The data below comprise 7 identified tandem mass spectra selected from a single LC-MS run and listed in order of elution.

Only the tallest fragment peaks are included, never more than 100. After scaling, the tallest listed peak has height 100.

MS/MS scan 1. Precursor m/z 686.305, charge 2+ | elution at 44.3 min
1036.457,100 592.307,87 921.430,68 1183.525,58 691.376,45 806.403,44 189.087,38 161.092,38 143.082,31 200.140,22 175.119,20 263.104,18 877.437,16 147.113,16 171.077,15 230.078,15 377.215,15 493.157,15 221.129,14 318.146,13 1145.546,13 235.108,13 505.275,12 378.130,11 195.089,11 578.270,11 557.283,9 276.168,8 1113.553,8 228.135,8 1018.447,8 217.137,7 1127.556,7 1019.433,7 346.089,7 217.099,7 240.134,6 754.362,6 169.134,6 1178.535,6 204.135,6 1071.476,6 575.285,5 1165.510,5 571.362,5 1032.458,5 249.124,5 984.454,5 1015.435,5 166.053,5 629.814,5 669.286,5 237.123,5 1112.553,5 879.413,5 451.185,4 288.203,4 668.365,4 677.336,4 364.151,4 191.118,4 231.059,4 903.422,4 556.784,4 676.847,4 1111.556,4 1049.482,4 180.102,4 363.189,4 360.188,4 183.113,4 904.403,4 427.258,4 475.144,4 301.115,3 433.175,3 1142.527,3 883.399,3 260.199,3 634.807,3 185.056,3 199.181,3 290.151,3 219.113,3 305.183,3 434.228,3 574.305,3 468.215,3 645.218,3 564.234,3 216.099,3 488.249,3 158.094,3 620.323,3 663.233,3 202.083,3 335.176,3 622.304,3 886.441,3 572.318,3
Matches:
* STFDDDVSQTTR	very high
Matched intensity: 65%
Fragment assignments:
y(1) +R: 175.12
y(2) +T: 276.17
y(3) +T: 377.22
y(4) +Q: 505.28
y(5) +S: 592.31
y(6) +V: 691.38
y(7) +D: 806.40
y(8) +D: 921.43
y(9) +D: 1036.46
y(10) +F: 1183.53
b(2) +ST: 189.09
b(4) +FD: 451.19
y(1)-NH3: 158.09
y(3)-NH3: 360.19
y(4)-NH3: 488.25
y(5)-NH3: 575.29
y(8)-H2O: 903.42
y(8)-NH3: 904.40
y(9)-H2O: 1018.45
y(9)-NH3: 1019.43
y(10)-H2O: 1165.51
b(2)-H2O: 171.08
b(3)-H2O: 318.15
b(4)-H2O: 433.18
b(6)-H2O: 663.23
a(2): 161.09
internal SQ: 216.10
internal TF-CO: 221.13
internal FD-CO: 235.11
internal TF: 249.12
internal FD: 263.10
internal DDD: 346.09
internal TFD: 364.15
internal FDD: 378.13
internal FDDD: 493.16

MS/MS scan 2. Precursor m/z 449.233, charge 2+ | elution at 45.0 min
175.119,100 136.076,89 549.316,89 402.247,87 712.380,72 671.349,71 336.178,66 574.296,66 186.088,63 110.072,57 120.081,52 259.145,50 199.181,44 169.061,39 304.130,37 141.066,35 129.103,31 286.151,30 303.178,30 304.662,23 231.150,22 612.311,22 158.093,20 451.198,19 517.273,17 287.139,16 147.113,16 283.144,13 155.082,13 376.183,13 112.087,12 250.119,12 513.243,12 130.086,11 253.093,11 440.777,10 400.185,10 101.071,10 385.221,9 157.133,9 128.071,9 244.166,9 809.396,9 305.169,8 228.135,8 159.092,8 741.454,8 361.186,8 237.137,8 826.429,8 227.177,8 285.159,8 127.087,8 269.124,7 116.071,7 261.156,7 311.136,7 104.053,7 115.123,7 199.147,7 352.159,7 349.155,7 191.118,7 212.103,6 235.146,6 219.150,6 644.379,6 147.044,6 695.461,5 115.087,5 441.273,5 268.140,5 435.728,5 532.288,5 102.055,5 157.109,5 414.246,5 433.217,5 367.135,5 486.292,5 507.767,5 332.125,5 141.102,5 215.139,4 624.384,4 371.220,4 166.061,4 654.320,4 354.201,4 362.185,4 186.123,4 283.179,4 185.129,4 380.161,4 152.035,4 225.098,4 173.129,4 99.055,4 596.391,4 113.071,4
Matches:
* ANYFVQR	very high
Matched intensity: 43%
Species: Bombyx mori
Fragment assignments:
y(1) +R: 175.12
y(2) +Q: 303.18
y(3) +V: 402.25
y(4) +F: 549.32
y(5) +Y: 712.38
y(6) +N: 826.43
b(2) +AN: 186.09
b(3) +Y: 349.16
y(1)-H2O: 157.11
y(2)-NH3: 286.15
y(3)-NH3: 385.22
y(4)-NH3: 532.29
y(6)-NH3: 809.40
b(2)-NH3: 169.06
b(3)-NH3: 332.13
a(2): 158.09
internal VQ: 228.14
imm. Q: 101.07
imm. R-NH3: 112.09
imm. F: 120.08
imm. Y: 136.08

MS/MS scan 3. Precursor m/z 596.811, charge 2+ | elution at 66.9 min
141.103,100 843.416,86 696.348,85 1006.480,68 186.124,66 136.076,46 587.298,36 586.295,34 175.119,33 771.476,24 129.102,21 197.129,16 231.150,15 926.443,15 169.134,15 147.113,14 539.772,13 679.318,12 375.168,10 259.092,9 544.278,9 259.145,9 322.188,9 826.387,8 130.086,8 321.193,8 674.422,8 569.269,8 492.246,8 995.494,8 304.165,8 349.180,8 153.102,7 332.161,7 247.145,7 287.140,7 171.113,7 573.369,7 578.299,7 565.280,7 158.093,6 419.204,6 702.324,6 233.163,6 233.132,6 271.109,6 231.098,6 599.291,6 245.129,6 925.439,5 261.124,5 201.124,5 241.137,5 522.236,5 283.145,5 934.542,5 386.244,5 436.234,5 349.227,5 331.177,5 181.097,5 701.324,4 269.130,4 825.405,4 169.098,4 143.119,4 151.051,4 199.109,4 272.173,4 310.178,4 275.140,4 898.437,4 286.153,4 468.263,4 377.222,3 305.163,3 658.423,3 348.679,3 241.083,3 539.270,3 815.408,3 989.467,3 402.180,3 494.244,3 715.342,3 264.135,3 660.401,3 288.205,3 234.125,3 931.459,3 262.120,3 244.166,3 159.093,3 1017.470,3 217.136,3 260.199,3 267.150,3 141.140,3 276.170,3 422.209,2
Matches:
* EEYPTATIIR	high
Matched intensity: 14%
Species: Bombyx mori
Fragment assignments:
y(1) +R: 175.12
y(2) +I: 288.21
y(5) +ATI: 573.37
y(6) +T: 674.42
y(7) +P: 771.48
y(7)++: 386.24
y(8) +Y: 934.54
b(2) +EE: 259.09
y(1)-NH3: 158.09
b(2)-H2O: 241.08
a(2): 231.10
imm. Y: 136.08

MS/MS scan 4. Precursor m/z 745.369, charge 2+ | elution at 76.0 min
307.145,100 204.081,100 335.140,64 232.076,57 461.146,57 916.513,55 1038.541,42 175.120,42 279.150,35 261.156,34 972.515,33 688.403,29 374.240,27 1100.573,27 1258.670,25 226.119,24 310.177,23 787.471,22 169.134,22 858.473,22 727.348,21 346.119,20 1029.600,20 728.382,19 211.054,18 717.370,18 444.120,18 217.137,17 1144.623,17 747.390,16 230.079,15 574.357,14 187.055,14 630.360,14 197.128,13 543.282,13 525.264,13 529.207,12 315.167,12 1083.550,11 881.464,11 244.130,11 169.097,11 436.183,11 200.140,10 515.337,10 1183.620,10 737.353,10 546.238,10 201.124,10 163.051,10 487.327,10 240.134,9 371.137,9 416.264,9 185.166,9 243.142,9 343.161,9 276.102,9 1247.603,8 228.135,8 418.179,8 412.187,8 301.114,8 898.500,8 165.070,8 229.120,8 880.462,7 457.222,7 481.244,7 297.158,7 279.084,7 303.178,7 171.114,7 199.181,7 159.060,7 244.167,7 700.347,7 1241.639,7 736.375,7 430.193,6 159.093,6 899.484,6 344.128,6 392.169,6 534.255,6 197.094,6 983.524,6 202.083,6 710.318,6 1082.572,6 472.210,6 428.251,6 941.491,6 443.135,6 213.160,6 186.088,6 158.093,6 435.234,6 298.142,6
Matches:
* C[Carbamidomethyl]ANDIEVNSLLNK	very high
Matched intensity: 36%
Species: Bombyx mori
Fragment assignments:
y(2) +NK: 261.16
y(3) +L: 374.24
y(4) +L: 487.33
y(5) +S: 574.36
y(6) +N: 688.40
y(7) +V: 787.47
y(8) +E: 916.51
y(9) +I: 1029.60
y(10) +D: 1144.62
y(11) +N: 1258.67
b(2) +C[Carbamidomethyl]A: 232.08
b(3) +N: 346.12
b(4) +D: 461.15
y(2)-NH3: 244.13
y(8)-H2O: 898.50
y(8)-NH3: 899.48
y(11)-NH3: 1241.64
b(4)-H2O: 443.14
b(4)-NH3: 444.12
a(2): 204.08
internal NSL-H2O: 297.16
internal AND: 301.11
internal NSL: 315.17
internal NDI: 343.16
internal NSLL: 428.25
internal EVNS: 430.19
Another precursor seems to contribute: IMM[Oxidation]QNIDDVLQR [z=2] - y(1) 175.12, y(2) 303.18, b(3) 392.17, y(3) 416.26, y(5) 630.36, y(7) 858.47, y(8) 972.52, y(9) 1100.57, y(10) 1247.60

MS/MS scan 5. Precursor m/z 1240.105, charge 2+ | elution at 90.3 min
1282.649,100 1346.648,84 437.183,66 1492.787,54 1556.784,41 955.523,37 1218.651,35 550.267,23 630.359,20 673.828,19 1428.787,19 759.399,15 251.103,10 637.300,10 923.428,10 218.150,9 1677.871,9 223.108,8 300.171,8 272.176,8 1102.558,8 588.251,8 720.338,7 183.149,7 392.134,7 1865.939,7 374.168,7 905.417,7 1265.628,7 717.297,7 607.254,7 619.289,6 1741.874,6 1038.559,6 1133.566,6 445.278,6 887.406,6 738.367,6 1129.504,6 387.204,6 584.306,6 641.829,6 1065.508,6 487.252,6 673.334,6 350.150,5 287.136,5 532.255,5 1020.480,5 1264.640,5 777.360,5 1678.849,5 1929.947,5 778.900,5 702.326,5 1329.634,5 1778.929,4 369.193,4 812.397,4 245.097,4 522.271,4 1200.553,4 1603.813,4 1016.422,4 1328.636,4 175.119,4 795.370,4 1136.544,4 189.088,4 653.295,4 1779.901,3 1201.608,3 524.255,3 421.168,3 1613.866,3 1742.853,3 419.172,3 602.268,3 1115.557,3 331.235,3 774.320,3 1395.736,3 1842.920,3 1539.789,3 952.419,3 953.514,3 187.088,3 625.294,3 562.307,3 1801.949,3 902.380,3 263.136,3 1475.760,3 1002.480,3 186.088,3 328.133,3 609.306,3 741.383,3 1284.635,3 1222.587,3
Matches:
* SYWLSTGQPIPM[Oxidation]M[Oxidation]PVEGQNIAK	very high
Matched intensity: 76%
Species: Bombyx mori
Fragment assignments:
y(2) +AK: 218.15
y(3) +I: 331.24
y(4) +N: 445.28
y(6) +GQ: 630.36
y(7) +E: 759.40
y(9) +PV: 955.52
y(10) +M[Oxidation]: 1102.56
y(12) +PM[Oxidation]: 1346.65
y(12)++: 673.83
y(14) +PI: 1556.78
y(14)++: 778.90
y(16) +GQ: 1741.87
y(17) +T: 1842.92
y(18) +S: 1929.95
b(2) +SY: 251.10
b(3) +W: 437.18
b(4) +L: 550.27
b(5) +S: 637.30
b(7) +TG: 795.37
b(8) +Q: 923.43
b(9) +P: 1020.48
b(10) +I: 1133.57
y(10)-CH4SO: 1038.56
y(12)-CH4SO: 1282.65
y(12)-H2O: 1328.64
y(12)-CH4SO++: 641.83
y(13)-CH4SO: 1395.74
y(14)-CH4SO: 1492.79
y(16)-CH4SO: 1677.87
y(18)-CH4SO: 1865.94
b(3)-H2O: 419.17
b(4)-H2O: 532.26
b(5)-H2O: 619.29
b(6)-H2O: 720.34
b(7)-H2O: 777.36
b(8)-H2O: 905.42
b(9)-H2O: 1002.48
b(10)-H2O: 1115.56
a(2): 223.11
a(4): 522.27
a(5): 609.31
internal GQ: 186.09
internal ST: 189.09
internal PM[Oxidation]: 245.10
internal WL-CO: 272.18
internal TGQ: 287.14
internal WL: 300.17
internal YW: 350.15
internal WLS-H2O: 369.19
internal STGQ: 374.17
internal WLS: 387.20
internal PM[Oxidation]M[Oxidation]: 392.13
internal PM[Oxidation]M[Oxidation]PV: 588.25
internal PIPM[Oxidation]M[Oxidation]: 602.27
internal PVEGQN: 625.29
internal PM[Oxidation]M[Oxidation]PVE: 717.30
y(12)-H2O 13C: 1329.63

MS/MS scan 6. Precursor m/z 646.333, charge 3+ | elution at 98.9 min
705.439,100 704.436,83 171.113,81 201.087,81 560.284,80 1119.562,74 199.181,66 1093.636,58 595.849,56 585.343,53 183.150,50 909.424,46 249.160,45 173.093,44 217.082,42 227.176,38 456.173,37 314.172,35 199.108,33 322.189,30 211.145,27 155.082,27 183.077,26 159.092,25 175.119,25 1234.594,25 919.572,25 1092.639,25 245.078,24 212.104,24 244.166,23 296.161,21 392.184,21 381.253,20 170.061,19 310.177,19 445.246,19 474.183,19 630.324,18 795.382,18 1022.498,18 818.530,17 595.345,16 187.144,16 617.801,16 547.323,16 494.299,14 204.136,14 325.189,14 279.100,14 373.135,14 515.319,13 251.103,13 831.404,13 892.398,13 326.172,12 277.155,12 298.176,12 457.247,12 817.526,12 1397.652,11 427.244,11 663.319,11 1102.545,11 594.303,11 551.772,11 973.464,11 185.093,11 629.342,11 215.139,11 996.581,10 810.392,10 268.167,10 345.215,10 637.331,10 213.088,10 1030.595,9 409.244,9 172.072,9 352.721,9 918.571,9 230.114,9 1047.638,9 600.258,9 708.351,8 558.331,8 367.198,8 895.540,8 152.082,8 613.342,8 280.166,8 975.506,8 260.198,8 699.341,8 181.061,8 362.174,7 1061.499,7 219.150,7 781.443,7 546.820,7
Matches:
* EALILYDPLNSNHFYK	very high
Matched intensity: 28%
Fragment assignments:
y(2) +YK: 310.18
y(3) +F: 457.25
y(4) +H: 594.30
y(5) +N: 708.35
y(6) +S: 795.38
y(7) +N: 909.42
y(9) +PL: 1119.56
y(9)++: 560.28
y(10) +D: 1234.59
y(10)++: 617.80
y(11) +Y: 1397.65
b(2) +EA: 201.09
b(3) +L: 314.17
y(7)-NH3: 892.40
y(9)-NH3: 1102.55
y(9)-NH3++: 551.77
b(2)-H2O: 183.08
b(3)-H2O: 296.16
b(4)-H2O: 409.24
a(2): 173.09
internal PLN: 325.19
internal DPL: 326.17
internal LYD: 392.18
internal PLNSNH: 663.32
Another precursor seems to contribute: DEQTIPISFIK [z=2] - b(2) 245.08, y(2) 260.20, b(3) 373.14, b(4) 474.18, y(4) 494.30, y(6) 704.44, y(7) 817.53, y(8) 918.57

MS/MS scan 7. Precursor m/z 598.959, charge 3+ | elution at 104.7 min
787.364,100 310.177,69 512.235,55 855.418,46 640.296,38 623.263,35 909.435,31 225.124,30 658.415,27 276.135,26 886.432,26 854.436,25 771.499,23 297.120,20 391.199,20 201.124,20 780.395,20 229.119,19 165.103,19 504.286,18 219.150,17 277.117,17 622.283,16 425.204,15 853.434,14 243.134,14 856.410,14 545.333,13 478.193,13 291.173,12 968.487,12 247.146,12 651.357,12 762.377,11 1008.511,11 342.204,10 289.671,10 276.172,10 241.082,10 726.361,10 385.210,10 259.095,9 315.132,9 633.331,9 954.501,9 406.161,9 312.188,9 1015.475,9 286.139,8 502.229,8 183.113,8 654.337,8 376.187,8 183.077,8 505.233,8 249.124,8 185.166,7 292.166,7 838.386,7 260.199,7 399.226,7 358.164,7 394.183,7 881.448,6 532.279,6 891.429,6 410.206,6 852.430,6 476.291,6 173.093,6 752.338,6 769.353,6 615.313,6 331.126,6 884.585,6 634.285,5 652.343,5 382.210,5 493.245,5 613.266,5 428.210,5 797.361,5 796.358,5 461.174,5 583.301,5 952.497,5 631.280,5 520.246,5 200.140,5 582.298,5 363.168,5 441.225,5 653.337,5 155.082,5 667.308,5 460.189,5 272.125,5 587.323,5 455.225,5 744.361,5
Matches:
* FKDIFEEVFQSDYK	very high
Matched intensity: 56%
Fragment assignments:
y(2) +YK: 310.18
y(3) +D: 425.20
y(4) +S: 512.24
y(5) +Q: 640.30
y(6) +F: 787.36
y(6)++: 394.18
y(7) +V: 886.43
y(8) +E: 1015.48
b(2) +FK: 276.17
b(3) +D: 391.20
b(4) +I: 504.29
b(5) +F: 651.36
b(6) +E: 780.40
b(7) +E: 909.44
b(7)++: 455.23
b(8) +V: 1008.51
y(2)-H2O: 292.17
y(5)-H2O: 622.28
y(5)-NH3: 623.26
y(6)-H2O: 769.35
b(6)-H2O: 762.38
b(7)-H2O: 891.43
a(4): 476.29
a(7): 881.45
internal DI-CO: 201.12
internal VF-CO: 219.15
internal DI: 229.12
internal EE-H2O: 241.08
internal VF: 247.15
internal FE-CO: 249.12
internal EE: 259.10
internal FQ: 276.14
internal FE: 277.12
internal QSD: 331.13
internal EEV: 358.16
internal FQS: 363.17
internal DIF: 376.19
internal FEE: 406.16
internal FQSD: 478.19
internal DIFE: 505.23

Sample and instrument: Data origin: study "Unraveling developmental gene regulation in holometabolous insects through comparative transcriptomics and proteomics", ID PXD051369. The sample derives from Bombyx mori. Experimental condition: material: whole animal; time: pupa, day 3 post-pupation; stage: pupa. The protease used was trypsin. Mass spectrometer Orbitrap Exploris 480, fragmentation HCD.